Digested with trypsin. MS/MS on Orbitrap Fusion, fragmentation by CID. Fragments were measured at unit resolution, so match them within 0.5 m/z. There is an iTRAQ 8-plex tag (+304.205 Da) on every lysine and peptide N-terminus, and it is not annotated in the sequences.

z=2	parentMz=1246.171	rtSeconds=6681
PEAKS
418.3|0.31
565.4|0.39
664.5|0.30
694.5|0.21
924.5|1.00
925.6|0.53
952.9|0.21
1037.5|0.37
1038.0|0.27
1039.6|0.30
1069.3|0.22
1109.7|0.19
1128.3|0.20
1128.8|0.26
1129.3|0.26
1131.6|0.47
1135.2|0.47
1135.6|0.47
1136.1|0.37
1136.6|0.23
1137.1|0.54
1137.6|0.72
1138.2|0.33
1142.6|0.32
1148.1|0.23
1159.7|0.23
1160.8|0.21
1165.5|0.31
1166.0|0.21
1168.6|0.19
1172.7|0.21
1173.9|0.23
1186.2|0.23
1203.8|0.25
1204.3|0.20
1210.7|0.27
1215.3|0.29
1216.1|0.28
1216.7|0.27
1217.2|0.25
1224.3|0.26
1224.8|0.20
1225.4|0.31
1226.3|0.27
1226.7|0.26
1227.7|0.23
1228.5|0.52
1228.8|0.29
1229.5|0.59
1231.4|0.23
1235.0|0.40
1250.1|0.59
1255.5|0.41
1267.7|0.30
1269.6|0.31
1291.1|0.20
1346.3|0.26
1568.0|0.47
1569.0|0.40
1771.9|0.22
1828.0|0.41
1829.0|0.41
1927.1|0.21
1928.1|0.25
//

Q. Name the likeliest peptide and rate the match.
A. IFVGGIKEDTEEYNLR
Estimated probability: 99%
Other possibilities: none close

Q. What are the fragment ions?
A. b1 = 418.3, b2 or y4 = 565.4, b3 = 664.5, y5 = 694.5, y7 = 924.5, y7 iso1 = 925.6, y15²⁺ = 1037.5, y8 = 1039.6, y9 = 1168.6, b9 = 1568.0, b9 iso1 = 1569.0, y13 = 1828.0, y13 iso1 = 1829.0, y14 or b12 = 1927.1

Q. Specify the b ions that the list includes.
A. b1, b3 and b9.

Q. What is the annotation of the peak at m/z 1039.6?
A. The annotation at m/z 1039.6 is y8, which stands for the last 8 residues (DTEEYNLR), charge 1+.

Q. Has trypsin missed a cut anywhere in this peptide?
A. The chain stayed uncut after K7, which makes 1.